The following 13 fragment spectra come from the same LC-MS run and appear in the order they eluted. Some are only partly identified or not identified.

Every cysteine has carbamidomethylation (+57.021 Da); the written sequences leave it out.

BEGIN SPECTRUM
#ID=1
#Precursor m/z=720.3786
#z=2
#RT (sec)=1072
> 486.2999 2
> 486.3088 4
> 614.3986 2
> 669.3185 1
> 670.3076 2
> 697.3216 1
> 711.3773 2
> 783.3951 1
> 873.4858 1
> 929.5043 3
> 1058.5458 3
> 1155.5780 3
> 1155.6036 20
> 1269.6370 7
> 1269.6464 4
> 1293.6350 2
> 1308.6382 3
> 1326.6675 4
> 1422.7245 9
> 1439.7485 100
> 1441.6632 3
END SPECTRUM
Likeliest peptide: IGNPEGEEKPNKK
ID confidence: very high
Close rivals: n/a
Calculated monoisotopic mass: 1438.7416 Da; Mass error: +0.7 ppm; Bond coverage: 9 of 12
Peaks accounted for: 486.2999 [y4], 614.3986 [y5], 669.3185 [a7], 670.3076 [int PEGEEK], 697.3216 [b7], 711.3773 [prec-H2O(2+)], 929.5043 [y8], 1058.5458 [y9], 1155.6036 [y10], 1269.6464 [y11], 1293.6350 [b12], 1308.6382 [y12-H2O], 1326.6675 [y12], 1439.7485 [prec]

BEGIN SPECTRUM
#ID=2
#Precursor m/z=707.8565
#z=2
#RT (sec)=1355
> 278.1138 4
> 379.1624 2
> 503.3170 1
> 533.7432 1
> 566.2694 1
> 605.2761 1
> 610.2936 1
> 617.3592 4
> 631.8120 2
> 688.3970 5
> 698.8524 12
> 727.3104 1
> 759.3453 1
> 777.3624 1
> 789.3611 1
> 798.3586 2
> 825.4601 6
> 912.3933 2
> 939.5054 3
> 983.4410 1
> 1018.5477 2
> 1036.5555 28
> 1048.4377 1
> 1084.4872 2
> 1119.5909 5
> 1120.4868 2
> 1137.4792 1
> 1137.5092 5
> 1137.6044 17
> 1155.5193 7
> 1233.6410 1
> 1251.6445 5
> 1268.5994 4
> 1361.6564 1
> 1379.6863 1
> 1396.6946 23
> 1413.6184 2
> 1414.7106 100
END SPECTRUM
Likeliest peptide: YNTPNHANATAIK
ID confidence: very high
Close rivals: n/a
Calculated monoisotopic mass: 1413.7001 Da; Mass error: -1.2 ppm; Bond coverage: 12 of 12; Protein match: GEVED domain-containing protein (D1632_15945, A0A3M7LAN5); Position in protein: 1684-1696
Peaks accounted for: 278.1138 [b2], 379.1624 [b3], 503.3170 [y5], 533.7432 [b10-H2O(2+)], 605.2761 [int PNHANA], 617.3592 [y6], 688.3970 [y7], 698.8524 [prec-H2O(2+)], 727.3104 [b6], 798.3586 [b7], 825.4601 [y8], 912.3933 [b8], 939.5054 [y9], 983.4410 [b9], 1018.5477 [y10-H2O], 1036.5555 [y10], 1084.4872 [b10], 1119.5909 [y11-H2O], 1137.5092 [b11-H2O], 1137.6044 [y11], 1155.5193 [b11], 1233.6410 [y12-H2O], 1251.6445 [y12], 1268.5994 [b12], 1414.7106 [prec]

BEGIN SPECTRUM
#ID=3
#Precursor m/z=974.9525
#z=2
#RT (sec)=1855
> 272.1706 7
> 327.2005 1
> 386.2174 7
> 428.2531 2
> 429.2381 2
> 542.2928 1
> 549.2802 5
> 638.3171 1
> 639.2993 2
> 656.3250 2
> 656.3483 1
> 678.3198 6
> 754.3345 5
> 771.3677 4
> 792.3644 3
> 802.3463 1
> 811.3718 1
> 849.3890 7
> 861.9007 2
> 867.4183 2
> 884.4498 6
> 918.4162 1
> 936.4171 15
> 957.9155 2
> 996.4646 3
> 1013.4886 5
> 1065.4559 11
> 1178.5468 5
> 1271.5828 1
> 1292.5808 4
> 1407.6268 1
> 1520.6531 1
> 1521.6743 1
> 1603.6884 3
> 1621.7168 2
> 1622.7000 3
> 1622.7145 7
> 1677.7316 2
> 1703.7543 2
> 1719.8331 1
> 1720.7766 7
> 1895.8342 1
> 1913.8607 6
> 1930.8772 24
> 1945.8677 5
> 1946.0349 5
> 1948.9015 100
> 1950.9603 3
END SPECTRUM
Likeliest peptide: INVTNNN[+0.9840]LESGNEYNPR
ID confidence: low
Close rivals: INVTNN[+0.9840]NLESGNEYNPR - low
The site of the modification is ambiguous.
Peaks accounted for, assuming the first: 272.1706 [y2], 327.2005 [b3], 386.2174 [y3], 428.2531 [b4], 542.2928 [b5], 549.2802 [y4], 638.3171 [b6-H2O], 639.2993 [b6-NH3], 656.3250 [b6], 678.3198 [y5], 754.3345 [b7-NH3], 771.3677 [b7], 792.3644 [y6], 849.3890 [y7], 867.4183 [b8-NH3], 884.4498 [b8], 918.4162 [y16(2+)], 936.4171 [y8], 996.4646 [b9-NH3], 1013.4886 [b9], 1065.4559 [y9], 1178.5468 [y10], 1271.5828 [b12], 1407.6268 [y12], 1521.6743 [y13], 1622.7000 [y14], 1677.7316 [b15], 1703.7543 [y15-H2O], 1948.9015 [prec]

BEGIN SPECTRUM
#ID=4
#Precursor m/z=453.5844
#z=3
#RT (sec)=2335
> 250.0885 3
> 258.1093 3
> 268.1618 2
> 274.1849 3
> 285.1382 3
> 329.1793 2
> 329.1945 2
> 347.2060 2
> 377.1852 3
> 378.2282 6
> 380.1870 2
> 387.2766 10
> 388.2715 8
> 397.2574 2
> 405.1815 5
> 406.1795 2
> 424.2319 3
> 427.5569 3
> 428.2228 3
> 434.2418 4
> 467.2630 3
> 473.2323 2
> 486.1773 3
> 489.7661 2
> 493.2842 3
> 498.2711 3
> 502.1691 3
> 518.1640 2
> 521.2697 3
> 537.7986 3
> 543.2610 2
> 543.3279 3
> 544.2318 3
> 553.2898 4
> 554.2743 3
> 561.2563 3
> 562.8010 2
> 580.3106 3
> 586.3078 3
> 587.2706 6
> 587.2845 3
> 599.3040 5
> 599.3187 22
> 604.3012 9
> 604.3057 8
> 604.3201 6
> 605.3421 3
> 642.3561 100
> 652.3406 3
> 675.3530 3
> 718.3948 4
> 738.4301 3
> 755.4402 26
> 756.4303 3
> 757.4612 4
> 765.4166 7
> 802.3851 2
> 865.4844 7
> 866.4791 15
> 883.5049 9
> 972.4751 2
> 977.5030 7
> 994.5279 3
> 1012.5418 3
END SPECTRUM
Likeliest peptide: AKFEQLASD[-18.0106]LVR
ID confidence: moderate
Close rivals: AKFEQLAS[-18.0106]DLVR - very low
The site of the modification is ambiguous.
Protein match: Chaperone protein DnaK (dnaK, A0A3M7LBM4); Position in protein: 297-308
Peaks accounted for, assuming the first: 258.1093 [int EQ], 274.1849 [y2], 329.1945 [b3-H2O], 347.2060 [b3], 378.2282 [y7(2+)], 387.2766 [y3], 467.2630 [y4-NH3], 498.2711 [y9-NH3(2+)], 580.3106 [y10(2+)], 586.3078 [b5-H2O], 587.2845 [b5-NH3], 604.3057 [b5], 642.3561 [y6], 755.4402 [y7], 865.4844 [y8-H2O], 866.4791 [y8-NH3], 883.5049 [y8], 972.4751 [b9], 994.5279 [y9-H2O], 1012.5418 [y9]

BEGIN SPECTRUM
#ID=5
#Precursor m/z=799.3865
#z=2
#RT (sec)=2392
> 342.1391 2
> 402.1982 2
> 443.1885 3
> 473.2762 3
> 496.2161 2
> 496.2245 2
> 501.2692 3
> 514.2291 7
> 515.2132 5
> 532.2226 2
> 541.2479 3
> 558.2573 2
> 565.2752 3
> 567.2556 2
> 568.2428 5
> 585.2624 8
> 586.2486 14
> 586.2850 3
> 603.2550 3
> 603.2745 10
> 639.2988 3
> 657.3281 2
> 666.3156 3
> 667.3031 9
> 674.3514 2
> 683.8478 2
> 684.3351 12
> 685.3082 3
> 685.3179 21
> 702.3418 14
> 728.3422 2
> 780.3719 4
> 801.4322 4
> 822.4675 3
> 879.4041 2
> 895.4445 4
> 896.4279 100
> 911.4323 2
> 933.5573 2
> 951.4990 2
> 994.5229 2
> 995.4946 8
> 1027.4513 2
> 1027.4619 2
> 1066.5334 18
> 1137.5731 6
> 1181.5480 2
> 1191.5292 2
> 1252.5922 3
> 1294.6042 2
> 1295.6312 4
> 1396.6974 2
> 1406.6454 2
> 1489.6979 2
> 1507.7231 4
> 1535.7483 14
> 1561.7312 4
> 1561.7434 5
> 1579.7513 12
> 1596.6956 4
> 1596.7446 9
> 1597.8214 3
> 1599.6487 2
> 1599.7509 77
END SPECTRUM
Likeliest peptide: SNTGTAAVPSFQ[+0.9840]NFR
ID confidence: moderate
Close rivals: SNTGTAAVPSFQN[+0.9840]FR - very low
The site of the modification is ambiguous.
Protein match: RagB/SusD family nutrient uptake outer membrane protein (D1632_03600, A0A3M7LG37); Position in protein: 295-309
Peaks accounted for, assuming the first: 342.1391 [b4-H2O], 443.1885 [b5-H2O], 514.2291 [b6-H2O], 515.2132 [b6-NH3], 565.2752 [y4], 585.2624 [b7-H2O], 586.2486 [b7-NH3], 603.2745 [b7], 674.3514 [a8], 684.3351 [b8-H2O], 685.3179 [b8-NH3], 702.3418 [b8], 879.4041 [y7-NH3], 896.4279 [y7], 995.4946 [y8], 1066.5334 [y9], 1137.5731 [y10], 1295.6312 [y12], 1396.6974 [y13]

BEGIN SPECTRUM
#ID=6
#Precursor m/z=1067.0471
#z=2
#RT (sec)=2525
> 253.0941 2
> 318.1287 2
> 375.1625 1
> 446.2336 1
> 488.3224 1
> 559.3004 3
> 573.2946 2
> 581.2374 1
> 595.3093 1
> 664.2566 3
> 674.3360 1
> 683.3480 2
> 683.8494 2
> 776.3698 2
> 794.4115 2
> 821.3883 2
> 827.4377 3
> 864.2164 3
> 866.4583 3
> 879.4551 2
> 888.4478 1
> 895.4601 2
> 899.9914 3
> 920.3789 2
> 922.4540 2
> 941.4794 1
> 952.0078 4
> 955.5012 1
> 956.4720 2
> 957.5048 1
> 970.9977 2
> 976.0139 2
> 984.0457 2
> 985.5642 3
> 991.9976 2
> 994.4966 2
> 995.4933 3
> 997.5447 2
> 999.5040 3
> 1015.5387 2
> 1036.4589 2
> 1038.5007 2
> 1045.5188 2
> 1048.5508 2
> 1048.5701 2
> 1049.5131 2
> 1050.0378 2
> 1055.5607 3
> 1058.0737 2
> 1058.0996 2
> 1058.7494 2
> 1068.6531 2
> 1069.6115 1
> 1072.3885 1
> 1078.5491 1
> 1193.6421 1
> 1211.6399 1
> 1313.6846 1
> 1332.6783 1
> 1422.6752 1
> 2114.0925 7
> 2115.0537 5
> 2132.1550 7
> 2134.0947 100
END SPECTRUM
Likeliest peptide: TESKLDFTGVVQ[+0.9840]NTITNHK
ID confidence: moderate
Close rivals: n/a
Peaks accounted for: 318.1287 [b3], 559.3004 [b5], 595.3093 [y5-NH3], 674.3360 [b6], 821.3883 [b7], 827.4377 [y7], 922.4540 [b8], 952.0078 [y17(2+)], 956.4720 [y8], 1038.5007 [y9-NH3], 1055.5607 [y9], 1078.5491 [b10], 1193.6421 [y11-H2O], 1211.6399 [y11]

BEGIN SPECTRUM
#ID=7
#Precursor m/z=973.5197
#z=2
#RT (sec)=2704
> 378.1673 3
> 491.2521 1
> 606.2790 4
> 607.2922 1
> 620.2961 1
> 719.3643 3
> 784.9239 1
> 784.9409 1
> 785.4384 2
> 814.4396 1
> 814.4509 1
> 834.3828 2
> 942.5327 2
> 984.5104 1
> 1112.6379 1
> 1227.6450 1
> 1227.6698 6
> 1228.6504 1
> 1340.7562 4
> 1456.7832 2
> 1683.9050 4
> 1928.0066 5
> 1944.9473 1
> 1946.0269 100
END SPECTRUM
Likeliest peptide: VYN[+0.9840]LDIN[+0.9840]GLKNALSNAPK
ID confidence: high
Close rivals: n/a
Calculated monoisotopic mass: 1945.0157 Da; Mass error: +4.7 ppm; Bond coverage: 8 of 17
Peaks accounted for: 378.1673 [b3], 491.2521 [b4], 606.2790 [b5], 719.3643 [b6], 784.9409 [y15(2+)], 785.4384 [y15(2+) M+1], 814.4396 [y8], 834.3828 [b7], 942.5327 [y9], 1112.6379 [y11], 1227.6698 [y12], 1340.7562 [y13], 1683.9050 [y16], 1946.0269 [prec]

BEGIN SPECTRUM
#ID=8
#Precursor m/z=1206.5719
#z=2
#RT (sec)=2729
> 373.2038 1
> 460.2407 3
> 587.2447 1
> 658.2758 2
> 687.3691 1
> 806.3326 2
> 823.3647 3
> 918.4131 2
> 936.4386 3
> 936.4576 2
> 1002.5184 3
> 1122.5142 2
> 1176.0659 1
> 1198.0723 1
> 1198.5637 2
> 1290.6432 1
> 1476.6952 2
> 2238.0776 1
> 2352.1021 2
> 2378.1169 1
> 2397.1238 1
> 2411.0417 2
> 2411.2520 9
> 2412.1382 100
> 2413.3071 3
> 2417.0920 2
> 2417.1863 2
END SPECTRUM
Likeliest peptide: SSAANSSAFIDASSNPAFNLSPEK
ID confidence: high
Close rivals: n/a
Calculated monoisotopic mass: 2411.1241 Da; Mass error: +2.1 ppm; Bond coverage: 8 of 23; Protein match: Uncharacterized protein (D1632_06710, A0A3M7LAU8); Position in protein: 37-60
Peaks accounted for: 373.2038 [y3], 460.2407 [y4], 587.2447 [b7-H2O], 658.2758 [b8-H2O], 687.3691 [y6], 806.3326 [b9-NH3], 823.3647 [b9], 936.4386 [b10], 1002.5184 [y9], 1122.5142 [b12], 1198.0723 [prec-NH3(2+)], 1198.5637 [prec-NH3(2+) M+1], 1290.6432 [y12], 1476.6952 [y14], 2238.0776 [y22], 2412.1382 [prec]

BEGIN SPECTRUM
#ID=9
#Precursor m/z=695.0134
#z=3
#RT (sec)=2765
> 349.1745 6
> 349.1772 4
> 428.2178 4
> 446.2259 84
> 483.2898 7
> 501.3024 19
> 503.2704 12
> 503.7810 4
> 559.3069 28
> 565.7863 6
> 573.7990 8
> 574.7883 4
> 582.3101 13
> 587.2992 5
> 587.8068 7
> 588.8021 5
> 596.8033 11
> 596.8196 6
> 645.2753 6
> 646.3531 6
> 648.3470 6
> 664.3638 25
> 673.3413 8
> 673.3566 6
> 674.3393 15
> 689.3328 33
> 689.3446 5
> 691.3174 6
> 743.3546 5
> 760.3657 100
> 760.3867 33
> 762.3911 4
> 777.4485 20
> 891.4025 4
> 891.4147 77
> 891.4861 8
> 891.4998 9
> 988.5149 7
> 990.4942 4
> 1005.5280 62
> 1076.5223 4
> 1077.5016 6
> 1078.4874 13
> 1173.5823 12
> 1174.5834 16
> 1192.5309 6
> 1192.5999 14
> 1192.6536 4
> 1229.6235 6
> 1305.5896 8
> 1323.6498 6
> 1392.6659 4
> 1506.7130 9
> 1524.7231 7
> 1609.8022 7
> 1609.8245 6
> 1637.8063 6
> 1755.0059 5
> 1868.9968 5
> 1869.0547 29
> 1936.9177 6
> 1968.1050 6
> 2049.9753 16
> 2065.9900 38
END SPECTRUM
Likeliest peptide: not identified

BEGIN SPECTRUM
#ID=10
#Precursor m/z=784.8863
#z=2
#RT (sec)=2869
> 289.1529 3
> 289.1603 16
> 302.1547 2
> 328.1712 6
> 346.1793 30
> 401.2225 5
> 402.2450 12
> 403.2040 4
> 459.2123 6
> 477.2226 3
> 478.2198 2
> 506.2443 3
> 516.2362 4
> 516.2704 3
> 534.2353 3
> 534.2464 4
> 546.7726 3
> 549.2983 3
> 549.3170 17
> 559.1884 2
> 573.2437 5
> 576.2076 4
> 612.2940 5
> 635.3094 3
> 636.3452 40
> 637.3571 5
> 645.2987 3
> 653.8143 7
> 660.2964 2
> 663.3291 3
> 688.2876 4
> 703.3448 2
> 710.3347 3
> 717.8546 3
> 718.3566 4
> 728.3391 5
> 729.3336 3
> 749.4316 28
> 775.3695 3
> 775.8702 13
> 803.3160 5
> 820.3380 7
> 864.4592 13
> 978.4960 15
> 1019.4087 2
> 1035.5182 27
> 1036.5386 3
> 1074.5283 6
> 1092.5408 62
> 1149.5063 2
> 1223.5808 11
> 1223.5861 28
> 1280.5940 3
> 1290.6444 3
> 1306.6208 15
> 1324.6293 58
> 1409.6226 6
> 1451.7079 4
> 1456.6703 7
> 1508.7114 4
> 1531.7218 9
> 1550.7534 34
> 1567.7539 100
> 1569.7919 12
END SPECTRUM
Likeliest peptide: LMTMGGNN[+0.9840]LSFIGGR
ID confidence: very high
Close rivals: n/a
Calculated monoisotopic mass: 1567.7487 Da; Mass error: +6.0 ppm; Bond coverage: 12 of 14; Protein match: Fibrobacter succinogenes major paralogous domain-containing protein (D1632_14990, A0A3M7L8D6); Position in protein: 128-142
Peaks accounted for: 289.1603 [y3], 328.1712 [b3-H2O], 346.1793 [b3], 402.2450 [y4], 459.2123 [b4-H2O], 477.2226 [b4], 506.2443 [a5], 516.2362 [b5-H2O], 534.2464 [b5], 546.7726 [y11(2+)], 549.3170 [y5], 573.2437 [b6-H2O], 612.2940 [y12(2+)], 636.3452 [y6], 653.8143 [y13-H2O(2+)], 688.2876 [b7-NH3], 728.3391 [y14(2+)], 749.4316 [y7], 775.8702 [prec-H2O(2+)], 803.3160 [b8-NH3], 820.3380 [b8], 864.4592 [y8], 978.4960 [y9], 1035.5182 [y10], 1074.5283 [y11-H2O], 1092.5408 [y11], 1149.5063 [b11-H2O], 1223.5861 [y12], 1280.5940 [b12], 1306.6208 [y13-H2O], 1324.6293 [y13]

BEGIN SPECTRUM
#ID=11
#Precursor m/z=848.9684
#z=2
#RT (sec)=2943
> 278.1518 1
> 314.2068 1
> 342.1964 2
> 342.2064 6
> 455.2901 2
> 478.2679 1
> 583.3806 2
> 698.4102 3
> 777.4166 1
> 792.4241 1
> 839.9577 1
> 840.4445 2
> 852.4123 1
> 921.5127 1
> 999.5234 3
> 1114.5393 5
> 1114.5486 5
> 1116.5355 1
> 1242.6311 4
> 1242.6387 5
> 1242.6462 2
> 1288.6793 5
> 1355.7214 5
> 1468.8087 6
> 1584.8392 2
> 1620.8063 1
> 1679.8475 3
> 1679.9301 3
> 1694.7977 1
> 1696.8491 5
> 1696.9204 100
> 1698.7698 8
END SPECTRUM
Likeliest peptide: IDLLKN[+0.9840]GSYTLSIMK
ID confidence: very high
Close rivals: n/a
Calculated monoisotopic mass: 1695.9117 Da; Mass error: +6.2 ppm; Bond coverage: 8 of 14; Protein match: T9SS C-terminal target domain-containing protein (D1632_17435, A0A3M7L7U5); Position in protein: 771-785
Peaks accounted for: 278.1518 [y2], 314.2068 [a3], 342.2064 [b3], 455.2901 [b4], 478.2679 [y4], 583.3806 [b5], 698.4102 [b6], 792.4241 [y14(2+)], 839.9577 [prec-H2O(2+)], 840.4445 [prec-NH3(2+)], 999.5234 [y9], 1114.5486 [y10], 1242.6387 [y11], 1288.6793 [b12-H2O], 1355.7214 [y12], 1468.8087 [y13], 1696.9204 [prec]

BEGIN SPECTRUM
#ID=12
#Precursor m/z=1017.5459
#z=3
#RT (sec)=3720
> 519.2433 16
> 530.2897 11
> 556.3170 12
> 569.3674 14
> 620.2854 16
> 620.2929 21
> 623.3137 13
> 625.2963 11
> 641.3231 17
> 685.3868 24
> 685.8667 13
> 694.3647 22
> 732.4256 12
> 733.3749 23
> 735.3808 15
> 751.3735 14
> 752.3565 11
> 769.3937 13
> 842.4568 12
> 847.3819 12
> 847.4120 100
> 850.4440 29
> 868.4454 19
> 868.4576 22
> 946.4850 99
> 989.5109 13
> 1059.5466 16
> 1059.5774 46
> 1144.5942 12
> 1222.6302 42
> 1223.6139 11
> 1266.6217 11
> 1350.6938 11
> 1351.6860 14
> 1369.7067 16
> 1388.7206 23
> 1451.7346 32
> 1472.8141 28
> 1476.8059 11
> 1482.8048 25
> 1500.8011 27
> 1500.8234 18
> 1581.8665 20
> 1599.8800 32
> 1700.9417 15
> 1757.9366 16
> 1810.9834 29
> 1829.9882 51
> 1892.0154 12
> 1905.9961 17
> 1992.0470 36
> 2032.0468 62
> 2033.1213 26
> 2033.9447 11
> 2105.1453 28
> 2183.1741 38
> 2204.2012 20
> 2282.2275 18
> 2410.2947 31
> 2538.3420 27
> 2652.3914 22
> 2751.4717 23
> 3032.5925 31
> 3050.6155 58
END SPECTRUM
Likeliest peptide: EGIVNQQVYLKN[+0.9840]LVTGAYLVNITDEAGK
ID confidence: high
Close rivals: n/a
Calculated monoisotopic mass: 3049.5972 Da; Mass error: +6.1 ppm; Bond coverage: 20 of 27; Protein match: T9SS C-terminal target domain-containing protein (D1632_00030, A0A3M7LGI3); Position in protein: 350-377
Peaks accounted for: 519.2433 [y5], 530.2897 [y10(2+)], 620.2854 [y6], 623.3137 [b6-H2O], 641.3231 [b6], 694.3647 [b12(2+)], 733.3749 [y7], 751.3735 [b7-H2O], 752.3565 [b7-NH3], 769.3937 [b7], 842.4568 [b15-NH3(2+)], 847.4120 [y8], 850.4440 [b8-H2O], 868.4576 [b8], 946.4850 [y9], 1059.5774 [y10], 1144.5942 [b10], 1222.6302 [y11], 1350.6938 [y13], 1351.6860 [y13 M+1], 1369.7067 [b12-H2O], 1388.7206 [b25(2+)], 1451.7346 [y14], 1472.8141 [a13], 1482.8048 [b13-H2O], 1500.8011 [b13], 1581.8665 [b14-H2O], 1599.8800 [b14], 1700.9417 [b15], 1757.9366 [b16], 1810.9834 [b17-H2O], 1992.0470 [b18], 2105.1453 [b19], 2183.1741 [y20], 2204.2012 [b20], 2282.2275 [y21], 2410.2947 [y22], 2538.3420 [y23], 2652.3914 [y24], 2751.4717 [y25], 3050.6155 [prec]

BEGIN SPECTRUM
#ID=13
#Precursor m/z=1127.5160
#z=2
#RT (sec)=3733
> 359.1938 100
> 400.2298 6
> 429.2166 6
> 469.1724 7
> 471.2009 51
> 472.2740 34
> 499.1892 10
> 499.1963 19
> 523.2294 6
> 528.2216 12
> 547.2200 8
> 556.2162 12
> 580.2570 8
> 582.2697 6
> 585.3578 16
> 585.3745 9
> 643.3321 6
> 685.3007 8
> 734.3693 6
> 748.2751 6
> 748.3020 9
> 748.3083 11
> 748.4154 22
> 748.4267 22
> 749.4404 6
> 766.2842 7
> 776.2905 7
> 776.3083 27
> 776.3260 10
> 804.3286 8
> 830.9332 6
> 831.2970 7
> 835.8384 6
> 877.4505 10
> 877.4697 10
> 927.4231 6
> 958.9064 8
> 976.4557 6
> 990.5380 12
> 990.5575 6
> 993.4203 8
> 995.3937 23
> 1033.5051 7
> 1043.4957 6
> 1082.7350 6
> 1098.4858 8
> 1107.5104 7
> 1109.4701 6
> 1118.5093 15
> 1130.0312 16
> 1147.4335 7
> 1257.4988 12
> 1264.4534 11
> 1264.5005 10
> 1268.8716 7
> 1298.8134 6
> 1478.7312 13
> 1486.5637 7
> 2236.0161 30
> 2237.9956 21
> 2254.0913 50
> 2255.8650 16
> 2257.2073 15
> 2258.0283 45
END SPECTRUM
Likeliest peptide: CAN[-17.0265]GIGGYCDNVLEYLLPDK
ID confidence: very low
Close rivals: n/a
Peaks accounted for: 359.1938 [y3], 471.2009 [a5], 472.2740 [y4], 499.1963 [b5], 528.2216 [a6], 556.2162 [b6], 585.3578 [y5], 748.3083 [a8], 748.4267 [y6], 776.3083 [b8], 877.4697 [y7], 990.5575 [y8], 1118.5093 [prec-H2O(2+)], 1264.4534 [b12], 1478.7312 [y12]

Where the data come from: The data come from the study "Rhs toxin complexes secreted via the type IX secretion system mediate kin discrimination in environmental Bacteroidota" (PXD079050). Biological source: Chryseobacterium nematophagum. Overnight culture supernatants were filtered and proteins precipitated with TCA, then digested with trypsin by FASP. Peptides were run by nanoLC on a C18 Aurora column coupled to a timsTOF HT in DDA-PASEF mode. Digest: trypsin. Instrument of acquisition: timsTOF HT.